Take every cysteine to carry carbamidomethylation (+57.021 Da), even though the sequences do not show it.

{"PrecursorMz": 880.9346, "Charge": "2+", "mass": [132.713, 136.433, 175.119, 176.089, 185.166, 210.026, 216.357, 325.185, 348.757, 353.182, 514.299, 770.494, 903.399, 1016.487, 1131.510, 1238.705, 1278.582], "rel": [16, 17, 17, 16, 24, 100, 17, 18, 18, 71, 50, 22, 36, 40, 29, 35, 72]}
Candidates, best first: none found
Observed mass: 1759.855 Da

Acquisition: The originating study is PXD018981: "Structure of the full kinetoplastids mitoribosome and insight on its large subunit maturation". Organisms in this study: Leishmania tarentolae and Trypanosoma cruzi cruzi. Spectra were acquired on Q Exactive.